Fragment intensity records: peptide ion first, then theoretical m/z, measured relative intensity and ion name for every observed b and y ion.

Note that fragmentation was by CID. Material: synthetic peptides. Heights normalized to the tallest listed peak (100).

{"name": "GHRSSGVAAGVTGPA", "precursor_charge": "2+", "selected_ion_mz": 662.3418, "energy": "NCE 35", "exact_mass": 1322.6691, "peak_mz": [187.108, 195.088, 244.129, 345.177, 351.189, 376.694, 412.212, 438.221, 440.723, 444.245, 490.257, 501.267, 525.253, 540.781, 569.292, 572.304, 582.274, 617.818, 633.831, 643.341, 681.343, 742.409, 752.380, 799.431, 823.417, 880.438, 886.463, 973.495, 979.507, 1080.554, 1129.596, 1137.576], "i": [4.0, 1.0, 13.0, 31.0, 5.0, 1.0, 3.0, 4.0, 8.0, 6.0, 15.0, 20.0, 6.0, 54.0, 65.0, 17.0, 18.0, 54.0, 5.0, 28.0, 37.0, 2.0, 31.0, 3.0, 46.0, 12.0, 2.0, 6.0, 100.0, 35.0, 11.0, 45.0], "ion": ["y2", "b2", "y3", "y4", "b3", "b8 2+", "b9 2+", "b4", "b10 2+", "y5", "b11 2+", "y6", "b5", "b12 2+", "b13 2+", "y7", "b6", "b14 2+", "y14 2+", "y8", "b7", "y9", "b8", "y10", "b9", "b10", "y11", "y12", "b11", "b12", "y13", "b13"]}

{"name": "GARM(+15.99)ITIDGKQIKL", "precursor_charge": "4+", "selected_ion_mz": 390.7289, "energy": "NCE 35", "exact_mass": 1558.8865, "peak_mz": [129.066, 187.144, 216.605, 229.490, 251.173, 260.197, 273.147, 285.167, 305.527, 315.221, 323.671, 339.210, 343.732, 373.281, 376.904, 380.213, 396.545, 401.245, 432.202, 437.726, 457.787, 476.938, 477.950, 501.340, 508.311, 530.284, 545.286, 564.853, 646.334, 801.483], "i": [3.0, 1.0, 1.0, 1.0, 3.0, 3.0, 8.0, 1.0, 5.0, 2.0, 32.0, 6.0, 39.0, 3.0, 2.0, 3.0, 2.0, 14.0, 3.0, 10.0, 100.0, 21.0, 29.0, 3.0, 39.0, 1.0, 4.0, 5.0, 3.0, 1.0], "ion": ["b2", "y3 2+", "b4 2+", "y6 3+", "y4 2+", "y2", "b5 2+", "b3", "y8 3+", "y5 2+", "b6 2+", "y9 3+", "y6 2+", "y3", "y10 3+", "b7 2+", "b11 3+", "y7 2+", "b4", "b8 2+", "y8 2+", "b13 3+", "y12 3+", "y4", "y9 2+", "b10 2+", "b5", "y10 2+", "b6", "y7"]}

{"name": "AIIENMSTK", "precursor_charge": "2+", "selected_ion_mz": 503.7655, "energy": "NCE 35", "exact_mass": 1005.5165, "peak_mz": [147.113, 185.128, 248.160, 298.213, 335.193, 411.705, 427.255, 466.233, 468.247, 541.298, 580.276, 672.339, 709.319, 759.371, 822.403, 860.418], "i": [1.0, 23.0, 3.0, 9.0, 8.0, 63.0, 8.0, 5.0, 7.0, 4.0, 16.0, 4.0, 37.0, 3.0, 100.0, 6.0], "ion": ["y1", "b2", "y2", "b3", "y3", "y7 2+", "b4", "y4", "y8 2+", "b5", "y5", "b6", "y6", "b7", "y7", "b8"]}

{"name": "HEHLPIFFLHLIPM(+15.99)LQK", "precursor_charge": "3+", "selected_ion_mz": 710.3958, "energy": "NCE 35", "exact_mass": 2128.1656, "peak_mz": [267.109, 268.149, 364.198, 388.255, 404.168, 429.760, 437.732, 498.289, 511.266, 517.252, 554.831, 567.808, 614.305, 628.365, 632.344, 636.338, 692.880, 701.899, 727.389, 745.428, 749.422, 797.948, 806.968, 858.512, 863.510, 871.466, 874.457, 928.008, 932.039, 992.037, 995.571, 996.561, 1021.525, 1108.655, 1134.609, 1255.723, 1497.837, 1612.928], "i": [13.3, 2.4, 2.4, 3.6, 2.4, 1.2, 7.2, 10.8, 16.9, 10.8, 7.2, 15.7, 18.1, 9.6, 36.1, 38.5, 72.3, 20.5, 4.8, 21.7, 36.1, 3.6, 45.8, 25.3, 18.1, 8.4, 6.0, 8.4, 100.0, 9.6, 14.5, 20.5, 6.0, 3.6, 18.1, 1.2, 2.4, 3.6], "ion": ["b2", "y4 2+", "b6 2+", "y3", "b3", "y7 2+", "b7 2+", "y8 2+", "b8 2+", "b4", "y9 2+", "b9 2+", "b5", "y10 2+", "y5", "b10 2+", "b11 2+", "y11 2+", "b6", "y6", "b12 2+", "b13 2+", "y13 2+", "y7", "y14 2+", "b14 2+", "b7", "b15 2+", "y15 2+", "b16 2+", "y8", "y16 2+", "b8", "y9", "b9", "y10", "b12", "y13"]}

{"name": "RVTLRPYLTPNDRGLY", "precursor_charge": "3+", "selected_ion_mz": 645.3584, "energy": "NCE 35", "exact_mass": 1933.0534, "peak_mz": [295.165, 313.708, 357.224, 417.709, 443.767, 468.233, 470.309, 500.309, 508.288, 550.832, 599.359, 606.306, 623.315, 626.410, 654.833, 656.380, 713.894, 723.462, 732.883, 737.358, 789.425, 791.944, 820.455, 834.410, 839.949, 876.997, 889.483, 935.458, 1048.542, 1308.658], "i": [3.2, 27.4, 3.2, 14.5, 6.5, 4.8, 9.7, 9.7, 79.1, 21.0, 3.2, 4.8, 9.7, 32.3, 4.8, 12.9, 100.0, 6.5, 1.6, 3.2, 9.7, 4.8, 3.2, 59.7, 41.9, 9.7, 67.7, 27.4, 9.7, 19.4], "ion": ["y2", "b5 2+", "b3", "y7 2+", "b7 2+", "y8 2+", "b4", "b8 2+", "y4", "b9 2+", "b10 2+", "y10 2+", "y5", "b5", "y11 2+", "b11 2+", "b12 2+", "b6", "y12 2+", "y6", "y13 2+", "b13 2+", "b14 2+", "y7", "y14 2+", "b15 2+", "y15 2+", "y8", "y9", "y11"]}

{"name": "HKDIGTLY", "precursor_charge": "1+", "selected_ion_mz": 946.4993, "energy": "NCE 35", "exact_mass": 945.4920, "peak_mz": [381.188, 494.272, 551.294, 566.318, 652.341, 681.345, 765.425, 809.440], "i": [3.0, 9.0, 5.0, 1.0, 15.0, 3.0, 100.0, 17.0], "ion": ["b3", "b4", "b5", "y5", "b6", "y6", "b7", "y7"]}

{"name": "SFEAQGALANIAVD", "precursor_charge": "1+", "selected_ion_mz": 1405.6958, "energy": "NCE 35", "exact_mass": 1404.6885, "peak_mz": [602.314, 691.305, 715.398, 786.436, 804.389, 843.457, 875.426, 971.516, 989.469, 1042.553, 1102.553, 1173.590, 1272.658], "i": [3.0, 2.0, 3.0, 8.0, 8.0, 3.0, 11.0, 7.0, 15.0, 3.0, 100.0, 38.0, 99.0], "ion": ["y6", "b7", "y7", "y8", "b8", "y9", "b9", "y10", "b10", "y11", "b11", "b12", "b13"]}